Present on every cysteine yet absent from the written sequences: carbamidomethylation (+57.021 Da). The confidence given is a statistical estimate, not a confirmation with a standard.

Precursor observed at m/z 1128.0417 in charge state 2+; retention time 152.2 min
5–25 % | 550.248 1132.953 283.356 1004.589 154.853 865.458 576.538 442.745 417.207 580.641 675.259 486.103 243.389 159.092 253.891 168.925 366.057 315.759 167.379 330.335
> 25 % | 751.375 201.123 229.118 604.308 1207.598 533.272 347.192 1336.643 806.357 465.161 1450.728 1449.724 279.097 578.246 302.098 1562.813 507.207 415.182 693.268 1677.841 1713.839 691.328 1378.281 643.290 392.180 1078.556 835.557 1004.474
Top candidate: DLYDADLLEEDVIFAWAEK, probability 99%
Modifications: none | Formula: C104H151N21O35 | Error: +0.3 ppm | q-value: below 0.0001 | Protein's organism: Dicentrarchus labrax | Measured neutral mass: 2254.069 Da | Order taken from the database: D1-L2, D11-I13, A17-K19
Identified fragments:
ion	m/z
y3	347.192
y4	533.272
y5	604.308
y6	751.375
y9	1078.556
y10	1207.598
y11	1336.643
y12	1449.724
y13	1562.813
y14	1677.841
b2	229.118
b3	392.180
b4	507.207
b5	578.246
b6	693.268
b7	806.357
b6-18	675.259
a2	201.123
a5	550.248
int YD	279.097
int DAD	302.098
int DADL	415.182
int YDAD	465.161
immonium W	159.092
y12 iso1	1450.728

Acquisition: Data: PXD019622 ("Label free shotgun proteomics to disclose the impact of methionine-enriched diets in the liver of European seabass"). The origin of the sample is Dicentrarchus labrax. Recorded for this sample: material: liver; time: 85 days of feeding. The sample was digested using trypsin. MS instrument: Q Exactive.